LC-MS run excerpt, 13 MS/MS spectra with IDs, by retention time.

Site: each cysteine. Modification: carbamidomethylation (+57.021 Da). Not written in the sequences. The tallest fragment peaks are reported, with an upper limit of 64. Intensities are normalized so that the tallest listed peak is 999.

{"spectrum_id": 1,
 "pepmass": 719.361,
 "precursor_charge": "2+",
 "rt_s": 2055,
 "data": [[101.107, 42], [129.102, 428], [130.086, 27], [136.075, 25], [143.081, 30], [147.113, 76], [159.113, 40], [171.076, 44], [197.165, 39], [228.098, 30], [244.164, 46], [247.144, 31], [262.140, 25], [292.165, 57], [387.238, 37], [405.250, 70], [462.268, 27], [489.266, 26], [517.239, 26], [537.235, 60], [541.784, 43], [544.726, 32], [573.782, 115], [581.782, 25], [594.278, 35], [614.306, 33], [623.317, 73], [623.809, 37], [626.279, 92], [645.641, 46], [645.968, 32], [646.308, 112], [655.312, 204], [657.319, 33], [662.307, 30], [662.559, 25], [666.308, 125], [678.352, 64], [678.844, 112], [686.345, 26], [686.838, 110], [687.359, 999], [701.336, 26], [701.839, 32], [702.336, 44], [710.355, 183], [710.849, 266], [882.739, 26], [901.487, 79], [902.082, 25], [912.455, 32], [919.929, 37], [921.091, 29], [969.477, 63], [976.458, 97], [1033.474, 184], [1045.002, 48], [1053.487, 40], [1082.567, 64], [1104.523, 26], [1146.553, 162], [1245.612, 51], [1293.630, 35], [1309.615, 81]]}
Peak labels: 147.113 = y1 +K; 537.235 = y4 +NM(ox)E; 976.458 = y8; 1033.474 = y9 +G; 517.239 = y9^2+; 1146.553 = y10 +L; 573.782 = y10^2+; 1309.615 = y11 +Y; 655.312 = y11^2+; 292.165 = b2 +KY; 405.250 = b3 +L; 462.268 = b4 +G; 901.487 = b8; 581.782 = b10^2+ +NM(ox); 646.308 = b11^2+ +E; 129.102 = y1-18; 130.086 = y1-17; 912.455 = y8-64; 969.477 = y9-64; 541.784 = y10-64^2+; 1245.612 = y11-64; 623.317 = y11-64^2+; 387.238 = b3-18; 101.107 = a1; 687.359 = precursor-64^2+; 710.355 = precursor-18^2+; 710.849 = precursor-17^2+; 136.075 = Y immonium
ID: KYLGPARDNM(ox)EK
Posterior probability: 99%
Modifications: oxidation on M10; Formula: C61H100N18O20S; Explained intensity: 70%; Bonds covered: 7 of 11; Observed mass: 1436.707 Da

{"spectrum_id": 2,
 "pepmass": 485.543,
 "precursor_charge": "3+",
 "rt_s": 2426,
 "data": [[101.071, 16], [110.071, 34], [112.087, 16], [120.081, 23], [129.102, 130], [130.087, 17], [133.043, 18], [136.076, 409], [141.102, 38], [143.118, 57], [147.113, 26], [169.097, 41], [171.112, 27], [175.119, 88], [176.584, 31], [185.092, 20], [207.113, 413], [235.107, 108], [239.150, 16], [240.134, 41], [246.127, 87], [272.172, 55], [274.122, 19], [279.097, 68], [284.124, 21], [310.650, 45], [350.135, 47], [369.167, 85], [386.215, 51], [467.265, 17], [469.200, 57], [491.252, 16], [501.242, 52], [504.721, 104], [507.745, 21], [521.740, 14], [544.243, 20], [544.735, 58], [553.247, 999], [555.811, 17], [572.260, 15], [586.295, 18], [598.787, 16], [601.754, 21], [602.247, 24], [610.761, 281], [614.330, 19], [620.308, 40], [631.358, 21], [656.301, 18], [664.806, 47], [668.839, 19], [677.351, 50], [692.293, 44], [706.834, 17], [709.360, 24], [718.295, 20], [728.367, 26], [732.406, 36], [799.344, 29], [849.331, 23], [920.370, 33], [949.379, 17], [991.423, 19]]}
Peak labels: 175.119 = y1 +R; 491.252 = y3 +CR; 246.127 = y3^2+; 310.650 = y4^2+ +E; 469.200 = y7^2+ +AMD; 504.721 = y8^2+ +A; 553.247 = y9^2+ +P; 369.167 = y9^3+; 610.761 = y10^2+ +D; 692.293 = y11^2+ +Y; 235.107 = b2 +AY; 350.135 = b3 +D; 718.295 = y5-17; 849.331 = y6-17; 920.370 = y7-17; 544.243 = y9-18^2+; 544.735 = y9-17^2+; 601.754 = y10-18^2+; 602.247 = y10-17^2+; 207.113 = a2; 141.102 = int(PA-28); 169.097 = int(PA); 240.134 = int(PAA); 279.097 = int(YD); 284.124 = int(DPA); 112.087 = R-17 immonium; 133.043 = C(cam) immonium; 136.076 = Y immonium
ID: AYDPAAMDECRR
Posterior probability: 99%
Modifications: only the fixed ones; Formula: C58H91N19O21S2; Explained intensity: 75%; Bonds covered: 8 of 11; Observed mass: 1453.607 Da
Likely co-fragmented peptide: CIQKPYDHTANLDNPR (4+), giving 272.172 = y2; 274.122 = b2; 386.215 = y3; 501.242 = y4; 614.330 = y5; 728.367 = y6

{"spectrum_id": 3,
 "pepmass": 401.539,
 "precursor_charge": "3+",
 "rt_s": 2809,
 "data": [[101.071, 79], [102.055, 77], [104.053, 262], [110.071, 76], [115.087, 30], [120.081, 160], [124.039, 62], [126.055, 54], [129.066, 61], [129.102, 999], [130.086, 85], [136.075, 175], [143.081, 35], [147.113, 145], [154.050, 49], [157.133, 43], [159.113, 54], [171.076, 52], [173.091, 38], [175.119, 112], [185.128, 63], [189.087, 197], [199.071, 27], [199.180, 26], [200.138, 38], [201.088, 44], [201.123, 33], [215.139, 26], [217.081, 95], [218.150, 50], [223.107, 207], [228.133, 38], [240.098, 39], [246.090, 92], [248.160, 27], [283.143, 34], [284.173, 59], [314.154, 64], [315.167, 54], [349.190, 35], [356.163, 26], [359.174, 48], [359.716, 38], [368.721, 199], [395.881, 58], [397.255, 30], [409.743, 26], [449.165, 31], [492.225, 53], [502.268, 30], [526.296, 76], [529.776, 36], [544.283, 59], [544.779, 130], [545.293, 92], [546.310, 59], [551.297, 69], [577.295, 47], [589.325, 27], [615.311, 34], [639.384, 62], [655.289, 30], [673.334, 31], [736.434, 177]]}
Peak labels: 147.113 = y1 +K; 284.173 = y2 +H; 397.255 = y3 +I; 526.296 = y4 +E; 639.384 = y5 +L; 736.434 = y6 +P; 368.721 = y6^2+; 217.081 = b2 +SE; 129.102 = y1-18; 130.086 = y1-17; 359.716 = y6-18^2+; 199.071 = b2-18; 449.165 = b4-18; 189.087 = a2; 102.055 = E immonium; 110.071 = H immonium; 136.075 = Y immonium
ID: SESYPLEIHK
Posterior probability: 99%
Modifications: none; Formula: C54H83N13O18; Explained intensity: 47%; Bonds covered: 7 of 9; Observed mass: 1201.595 Da

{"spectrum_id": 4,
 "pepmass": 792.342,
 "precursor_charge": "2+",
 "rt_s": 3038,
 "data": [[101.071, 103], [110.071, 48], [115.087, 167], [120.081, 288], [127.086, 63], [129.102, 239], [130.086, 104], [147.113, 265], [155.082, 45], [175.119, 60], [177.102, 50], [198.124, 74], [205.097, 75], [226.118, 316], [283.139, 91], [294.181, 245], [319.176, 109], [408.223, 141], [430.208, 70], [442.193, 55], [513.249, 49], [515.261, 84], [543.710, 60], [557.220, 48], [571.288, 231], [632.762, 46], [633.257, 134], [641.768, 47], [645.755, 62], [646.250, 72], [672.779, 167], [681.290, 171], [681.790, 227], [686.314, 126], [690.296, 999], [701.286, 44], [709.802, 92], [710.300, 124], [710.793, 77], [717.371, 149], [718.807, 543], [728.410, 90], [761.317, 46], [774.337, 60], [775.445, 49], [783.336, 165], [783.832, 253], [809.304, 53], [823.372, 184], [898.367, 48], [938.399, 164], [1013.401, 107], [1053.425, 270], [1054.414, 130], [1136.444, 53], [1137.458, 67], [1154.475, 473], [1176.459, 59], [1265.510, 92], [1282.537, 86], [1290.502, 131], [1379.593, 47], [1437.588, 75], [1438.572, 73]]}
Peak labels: 147.113 = y1 +K; 294.181 = y2 +F; 408.223 = y3 +N; 571.288 = y4 +Y; 686.314 = y5 +D; 823.372 = y6 +H; 938.399 = y7 +D; 1053.425 = y8 +D; 1154.475 = y9 +T; 1282.537 = y10 +Q; 641.768 = y10^2+; 1379.593 = y11 +P; 690.296 = y11^2+; 718.807 = y12^2+ +G; 205.097 = b2 +FG; 430.208 = b4 +PQ; 761.317 = b7 +TDD; 898.367 = b8 +H; 1013.401 = b9 +D; 1176.459 = b10 +Y; 1290.502 = b11 +N; 645.755 = b11^2+; 129.102 = y1-18; 130.086 = y1-17; 1137.458 = y9-17; 1265.510 = y10-17; 632.762 = y10-18^2+; 633.257 = y10-17^2+; 681.290 = y11-18^2+; 681.790 = y11-17^2+; 709.802 = y12-18^2+; 710.300 = y12-17^2+; 513.249 = b5-18; 177.102 = a2; 783.336 = precursor-18^2+; 783.832 = precursor-17^2+; 127.086 = int(GP-28); 155.082 = int(GP); 198.124 = int(PQ-28); 226.118 = int(PQ); 283.139 = int(GPQ); 442.193 = int(PQTD); 557.220 = int(PQTDD); 101.071 = Q immonium; 110.071 = H immonium; 120.081 = F immonium
ID: FGPQTDDHDYNFK
Posterior probability: 99%
Modifications: none; Formula: C71H94N18O24; Explained intensity: 82%; Bonds covered: 12 of 12; Observed mass: 1582.669 Da

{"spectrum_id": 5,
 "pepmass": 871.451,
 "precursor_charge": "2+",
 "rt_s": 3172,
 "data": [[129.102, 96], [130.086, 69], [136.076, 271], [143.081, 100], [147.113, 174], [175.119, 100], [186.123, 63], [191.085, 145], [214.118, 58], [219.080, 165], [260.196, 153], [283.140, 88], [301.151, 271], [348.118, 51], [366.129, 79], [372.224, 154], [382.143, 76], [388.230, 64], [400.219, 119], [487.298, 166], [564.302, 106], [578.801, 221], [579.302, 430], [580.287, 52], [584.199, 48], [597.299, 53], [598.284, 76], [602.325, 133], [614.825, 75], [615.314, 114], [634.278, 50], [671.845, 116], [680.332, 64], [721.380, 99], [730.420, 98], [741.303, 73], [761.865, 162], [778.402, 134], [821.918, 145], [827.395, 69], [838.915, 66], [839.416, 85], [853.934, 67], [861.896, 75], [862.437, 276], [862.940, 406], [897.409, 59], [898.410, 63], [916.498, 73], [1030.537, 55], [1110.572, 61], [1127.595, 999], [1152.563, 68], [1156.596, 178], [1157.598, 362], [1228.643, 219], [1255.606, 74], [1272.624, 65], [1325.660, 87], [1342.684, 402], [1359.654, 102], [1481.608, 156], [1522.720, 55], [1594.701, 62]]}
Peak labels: 175.119 = y1 +R; 388.230 = y3 +NV; 487.298 = y4 +V; 602.325 = y5 +D; 730.420 = y6 +K; 916.498 = y7 +W; 1030.537 = y8 +N; 1127.595 = y9 +P; 564.302 = y9^2+; 1228.643 = y10 +T; 614.825 = y10^2+; 1342.684 = y11 +N; 671.845 = y11^2+; 721.380 = y12^2+ +V; 778.402 = y13^2+ +N; 821.918 = y14^2+ +S; 301.151 = b3 +VSN; 400.219 = b4 +V; 615.314 = b6 +NT; 1255.606 = b11; 1110.572 = y9-17; 1325.660 = y11-17; 283.140 = b3-18; 597.299 = b6-18; 598.284 = b6-17; 372.224 = a4; 862.940 = precursor-17^2+; 186.123 = int(NV-28); 214.118 = int(NV)
ID: VSNVNTPNWKDVNVR
Posterior probability: 99%
Modifications: none; Formula: C75H120N24O24; Explained intensity: 52%; Bonds covered: 13 of 14; Observed mass: 1740.887 Da

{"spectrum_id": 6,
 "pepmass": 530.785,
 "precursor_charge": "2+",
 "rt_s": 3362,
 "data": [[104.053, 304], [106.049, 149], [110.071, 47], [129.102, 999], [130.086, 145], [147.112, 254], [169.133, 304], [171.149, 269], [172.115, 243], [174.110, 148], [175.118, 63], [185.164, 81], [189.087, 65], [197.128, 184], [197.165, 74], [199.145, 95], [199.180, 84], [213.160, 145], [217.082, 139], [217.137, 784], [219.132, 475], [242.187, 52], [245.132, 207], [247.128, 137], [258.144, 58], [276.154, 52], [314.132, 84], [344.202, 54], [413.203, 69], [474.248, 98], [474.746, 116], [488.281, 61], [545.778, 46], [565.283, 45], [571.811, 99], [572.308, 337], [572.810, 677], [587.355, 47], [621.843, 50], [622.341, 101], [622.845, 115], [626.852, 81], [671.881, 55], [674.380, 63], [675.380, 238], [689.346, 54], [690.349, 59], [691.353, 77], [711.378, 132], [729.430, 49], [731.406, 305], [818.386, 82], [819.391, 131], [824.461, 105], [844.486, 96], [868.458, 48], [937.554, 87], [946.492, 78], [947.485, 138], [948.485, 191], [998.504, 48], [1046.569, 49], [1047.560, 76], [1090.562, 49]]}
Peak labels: 175.118 = y1 +R; 488.281 = y4 +ALE; 587.355 = y5 +V; 674.380 = y6 +S; 731.406 = y7 +G; 844.486 = y8 +I; 217.082 = b2 +TD; 868.458 = b9-18; 189.087 = a2
ID: TDIGSVALER
Posterior probability: 90%
Modifications: none; Formula: C44H77N13O17; Explained intensity: 9%; Bonds covered: 6 of 9; Observed mass: 1059.555 Da

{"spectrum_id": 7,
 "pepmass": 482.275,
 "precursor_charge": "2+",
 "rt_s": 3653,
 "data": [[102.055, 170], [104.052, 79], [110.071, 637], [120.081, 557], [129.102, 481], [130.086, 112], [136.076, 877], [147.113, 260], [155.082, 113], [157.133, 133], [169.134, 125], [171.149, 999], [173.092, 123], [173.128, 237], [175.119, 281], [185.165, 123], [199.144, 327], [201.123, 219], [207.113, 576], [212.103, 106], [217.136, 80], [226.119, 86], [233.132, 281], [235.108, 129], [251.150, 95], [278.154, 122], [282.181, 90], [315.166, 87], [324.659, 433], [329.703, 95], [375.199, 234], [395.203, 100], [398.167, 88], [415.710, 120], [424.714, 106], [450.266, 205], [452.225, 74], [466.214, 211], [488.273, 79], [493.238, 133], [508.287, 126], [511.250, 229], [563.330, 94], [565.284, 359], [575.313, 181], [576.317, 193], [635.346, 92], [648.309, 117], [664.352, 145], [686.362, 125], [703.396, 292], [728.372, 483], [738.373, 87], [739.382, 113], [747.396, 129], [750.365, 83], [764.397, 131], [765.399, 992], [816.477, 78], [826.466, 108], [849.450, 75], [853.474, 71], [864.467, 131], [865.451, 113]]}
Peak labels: 147.113 = y1 +K; 278.154 = y2 +M; 466.214 = y4 +GM; 565.284 = y5 +V; 664.352 = y6 +V; 765.399 = y7 +T; 864.467 = y8 +V; 199.144 = b2 +VV; 129.102 = y1-18; 130.086 = y1-17; 747.396 = y7-18; 282.181 = b3-18; 171.149 = a2; 104.052 = M immonium
ID: VVTVVGMMK
Posterior probability: 90%
Modifications: none; Formula: C42H78N10O11S2; Explained intensity: 32%; Bonds covered: 7 of 8; Observed mass: 962.535 Da

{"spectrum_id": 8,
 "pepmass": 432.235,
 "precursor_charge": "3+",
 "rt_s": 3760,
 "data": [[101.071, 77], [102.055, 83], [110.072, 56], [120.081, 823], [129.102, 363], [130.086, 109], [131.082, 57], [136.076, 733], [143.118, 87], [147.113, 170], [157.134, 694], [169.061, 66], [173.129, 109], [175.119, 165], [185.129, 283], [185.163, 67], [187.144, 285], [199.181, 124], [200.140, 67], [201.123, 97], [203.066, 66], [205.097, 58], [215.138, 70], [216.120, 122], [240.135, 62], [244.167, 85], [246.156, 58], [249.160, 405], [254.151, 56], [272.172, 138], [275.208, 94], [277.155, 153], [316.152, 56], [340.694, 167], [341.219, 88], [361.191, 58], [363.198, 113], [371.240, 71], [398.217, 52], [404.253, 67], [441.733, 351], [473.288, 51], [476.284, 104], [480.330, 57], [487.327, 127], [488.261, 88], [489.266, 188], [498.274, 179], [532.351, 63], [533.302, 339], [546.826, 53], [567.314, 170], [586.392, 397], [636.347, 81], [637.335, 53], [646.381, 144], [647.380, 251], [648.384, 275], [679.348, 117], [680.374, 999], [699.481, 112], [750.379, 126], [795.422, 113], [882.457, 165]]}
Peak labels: 147.113 = y1 +K; 275.208 = y2 +K; 404.253 = y3 +E; 567.314 = y4 +Y; 795.422 = y6 +DL; 398.217 = y6^2+; 882.457 = y7 +S; 441.733 = y7^2+; 498.274 = y8^2+ +L; 129.102 = y1-18; 130.086 = y1-17; 489.266 = y8-18^2+; 169.061 = b2-18; 102.055 = a1; 316.152 = int(LSD); 136.076 = Y immonium
ID: EGLLSDLYEKK
Posterior probability: 99%
Modifications: none; Formula: C58H95N13O20; Explained intensity: 27%; Bonds covered: 7 of 10; Observed mass: 1293.683 Da

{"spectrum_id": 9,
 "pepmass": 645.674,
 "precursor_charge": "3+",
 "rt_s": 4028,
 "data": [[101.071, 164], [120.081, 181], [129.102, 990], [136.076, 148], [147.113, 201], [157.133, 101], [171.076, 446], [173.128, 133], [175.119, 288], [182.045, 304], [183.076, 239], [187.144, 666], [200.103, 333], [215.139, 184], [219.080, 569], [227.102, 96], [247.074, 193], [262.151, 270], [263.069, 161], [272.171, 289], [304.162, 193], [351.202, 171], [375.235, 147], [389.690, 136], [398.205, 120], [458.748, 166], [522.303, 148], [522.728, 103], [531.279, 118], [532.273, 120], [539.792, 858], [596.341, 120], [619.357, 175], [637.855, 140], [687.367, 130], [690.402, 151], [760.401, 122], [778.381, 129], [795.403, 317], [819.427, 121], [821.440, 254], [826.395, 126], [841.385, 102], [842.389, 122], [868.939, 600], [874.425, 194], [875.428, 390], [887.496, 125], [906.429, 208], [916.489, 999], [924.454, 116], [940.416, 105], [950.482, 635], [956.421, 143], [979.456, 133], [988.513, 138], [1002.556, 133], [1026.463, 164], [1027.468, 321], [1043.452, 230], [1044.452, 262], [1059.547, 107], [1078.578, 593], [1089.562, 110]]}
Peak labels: 175.119 = y1 +R; 522.303 = y4 +ALY; 619.357 = y5 +P; 916.489 = y8 +PEA; 458.748 = y8^2+; 389.690 = b7^2+; 906.429 = b8 +Q; 173.128 = a2; 101.071 = Q immonium; 136.076 = Y immonium
ID: SLKGDYNQLPEAPALYR
Posterior probability: 99%
Modifications: none; Formula: C87H135N23O27; Explained intensity: 16%; Bonds covered: 6 of 16; Observed mass: 1934.000 Da

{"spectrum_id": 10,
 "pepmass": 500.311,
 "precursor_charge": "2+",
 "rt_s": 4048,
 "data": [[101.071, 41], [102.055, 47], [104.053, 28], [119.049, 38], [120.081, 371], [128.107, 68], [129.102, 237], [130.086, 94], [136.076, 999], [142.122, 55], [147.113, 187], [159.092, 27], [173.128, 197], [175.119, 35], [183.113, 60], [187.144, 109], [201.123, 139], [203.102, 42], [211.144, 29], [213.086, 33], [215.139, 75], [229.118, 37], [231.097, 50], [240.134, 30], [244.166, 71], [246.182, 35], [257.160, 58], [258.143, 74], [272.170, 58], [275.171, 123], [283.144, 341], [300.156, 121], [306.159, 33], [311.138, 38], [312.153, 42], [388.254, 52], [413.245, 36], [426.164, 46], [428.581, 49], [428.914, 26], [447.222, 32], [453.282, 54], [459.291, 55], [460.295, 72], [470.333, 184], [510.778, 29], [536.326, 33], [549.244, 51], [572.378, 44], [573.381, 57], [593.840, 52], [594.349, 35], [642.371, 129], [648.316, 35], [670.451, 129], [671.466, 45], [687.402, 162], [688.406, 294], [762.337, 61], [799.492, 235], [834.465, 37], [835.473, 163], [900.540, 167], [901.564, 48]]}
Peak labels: 147.113 = y1 +K; 470.333 = y4 +PLL; 670.451 = y6 +SL; 799.492 = y7 +E; 900.540 = y8 +T; 201.123 = b2 +VT; 129.102 = y1-18; 130.086 = y1-17; 183.113 = b2-18; 312.153 = b3-18; 173.128 = a2; 102.055 = E immonium
ID: VTESLPLLK
Posterior probability: 90%
Modifications: none; Formula: C46H82N10O14; Explained intensity: 27%; Bonds covered: 5 of 8; Observed mass: 998.607 Da
Likely co-fragmented peptide: YFDIAIQK (2+), giving 275.171 = y2; 311.138 = b2; 388.254 = y3; 426.164 = b3; 459.291 = y4; 572.378 = y5; 687.402 = y6

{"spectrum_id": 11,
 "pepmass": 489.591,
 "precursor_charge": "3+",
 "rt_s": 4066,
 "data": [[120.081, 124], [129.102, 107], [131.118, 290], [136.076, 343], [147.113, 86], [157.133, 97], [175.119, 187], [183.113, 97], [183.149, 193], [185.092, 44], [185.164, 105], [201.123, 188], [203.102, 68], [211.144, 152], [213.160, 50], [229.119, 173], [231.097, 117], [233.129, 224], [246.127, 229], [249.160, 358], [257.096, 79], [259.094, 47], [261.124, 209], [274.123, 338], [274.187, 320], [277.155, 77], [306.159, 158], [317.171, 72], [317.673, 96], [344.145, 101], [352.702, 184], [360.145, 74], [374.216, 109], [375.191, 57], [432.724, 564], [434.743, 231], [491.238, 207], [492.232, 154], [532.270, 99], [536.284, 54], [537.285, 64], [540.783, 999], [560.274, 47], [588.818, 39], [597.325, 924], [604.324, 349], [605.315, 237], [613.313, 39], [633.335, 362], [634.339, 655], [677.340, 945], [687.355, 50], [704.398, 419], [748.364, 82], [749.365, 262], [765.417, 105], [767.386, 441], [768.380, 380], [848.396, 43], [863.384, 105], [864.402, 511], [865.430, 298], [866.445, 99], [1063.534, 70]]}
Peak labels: 175.119 = y1 +R; 613.313 = y4 +YQF; 434.743 = y6^2+ +RV; 540.783 = y8^2+ +PD; 597.325 = y9^2+ +I; 677.340 = y10^2+ +C; 274.123 = b2 +LC; 1063.534 = y8-17; 532.270 = y8-17^2+; 588.818 = y9-17^2+; 246.127 = a2; 120.081 = F immonium; 136.076 = Y immonium
ID: LCIPDRVYQFR
Posterior probability: 99%
Modifications: only the fixed ones; Formula: C66H103N19O17S; Explained intensity: 33%; Bonds covered: 6 of 10; Observed mass: 1465.751 Da
Likely co-fragmented peptide: IDDPFDVR (2+), giving 229.119 = b2; 274.187 = y2; 344.145 = b3; 536.284 = y4; 633.335 = y5; 748.364 = y6

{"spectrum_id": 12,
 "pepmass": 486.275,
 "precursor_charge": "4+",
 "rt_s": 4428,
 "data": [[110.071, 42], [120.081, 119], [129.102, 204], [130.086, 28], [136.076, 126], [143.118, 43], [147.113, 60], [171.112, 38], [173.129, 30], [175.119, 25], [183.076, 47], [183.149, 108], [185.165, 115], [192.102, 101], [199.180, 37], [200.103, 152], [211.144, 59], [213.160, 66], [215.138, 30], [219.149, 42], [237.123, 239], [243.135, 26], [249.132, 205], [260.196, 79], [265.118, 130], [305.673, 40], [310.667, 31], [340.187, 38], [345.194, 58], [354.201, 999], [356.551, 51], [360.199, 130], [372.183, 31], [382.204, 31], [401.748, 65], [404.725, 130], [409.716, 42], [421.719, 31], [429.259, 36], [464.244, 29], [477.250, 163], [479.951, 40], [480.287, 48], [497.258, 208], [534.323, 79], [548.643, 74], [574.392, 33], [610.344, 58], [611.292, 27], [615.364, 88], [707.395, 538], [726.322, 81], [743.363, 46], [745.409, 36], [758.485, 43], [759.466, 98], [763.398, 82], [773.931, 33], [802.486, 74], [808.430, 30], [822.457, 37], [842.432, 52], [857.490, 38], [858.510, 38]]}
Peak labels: 147.113 = y1 +K; 574.392 = y5; 802.486 = y7 +PM; 401.748 = y7^2+; 773.931 = y14^2+; 822.457 = y15^2+ +P; 548.643 = y15^3+; 200.103 = b2 +AQ; 129.102 = y1-18; 130.086 = y1-17; 183.076 = b2-17; 120.081 = F immonium
ID: AQVPGFRPGMVPMSLVKK
Posterior probability: 90%
Modifications: none; Formula: C88H148N24O21S2; Explained intensity: 16%; Bonds covered: 6 of 17; Observed mass: 1941.071 Da

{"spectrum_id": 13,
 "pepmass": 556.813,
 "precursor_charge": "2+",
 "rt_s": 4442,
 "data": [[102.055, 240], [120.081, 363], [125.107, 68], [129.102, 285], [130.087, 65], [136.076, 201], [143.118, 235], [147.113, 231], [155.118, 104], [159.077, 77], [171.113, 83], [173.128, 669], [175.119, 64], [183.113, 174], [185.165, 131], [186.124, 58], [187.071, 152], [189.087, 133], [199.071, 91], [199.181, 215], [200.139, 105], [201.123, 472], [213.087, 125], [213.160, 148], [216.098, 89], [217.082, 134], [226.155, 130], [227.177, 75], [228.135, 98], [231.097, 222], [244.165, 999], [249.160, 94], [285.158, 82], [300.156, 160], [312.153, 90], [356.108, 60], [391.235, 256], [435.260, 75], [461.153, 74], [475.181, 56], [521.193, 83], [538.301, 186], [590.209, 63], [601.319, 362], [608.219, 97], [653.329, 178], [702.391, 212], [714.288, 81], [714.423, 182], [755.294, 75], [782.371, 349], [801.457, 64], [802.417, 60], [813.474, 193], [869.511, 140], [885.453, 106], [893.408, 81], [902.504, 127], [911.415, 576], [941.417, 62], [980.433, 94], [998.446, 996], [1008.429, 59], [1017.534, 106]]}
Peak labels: 147.113 = y1 +K; 601.319 = y5; 813.474 = y7 +VI; 187.071 = b2 +GE; 300.156 = b3 +I; 129.102 = y1-18; 130.087 = y1-17; 159.077 = a2; 102.055 = E immonium
ID: GEIVIPDLEK
Posterior probability: 90%
Modifications: none; Formula: C50H85N11O17; Explained intensity: 15%; Bonds covered: 4 of 9; Protein: Crp/Fnr family transcriptional regulator (DWX27_15040, A0A415AN32); Observed mass: 1111.611 Da
Likely co-fragmented peptide: ISEEDFFPK (2+), giving 201.123 = b2; 244.165 = y2; 391.235 = y3; 538.301 = y4; 653.329 = y5; 782.371 = y6; 911.415 = y7; 998.446 = y8

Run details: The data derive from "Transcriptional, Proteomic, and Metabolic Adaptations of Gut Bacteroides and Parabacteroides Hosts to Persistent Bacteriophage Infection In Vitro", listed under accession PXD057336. Digestion enzyme: trypsin. Instrument = Orbitrap Exploris 480; fragmentation = HCD.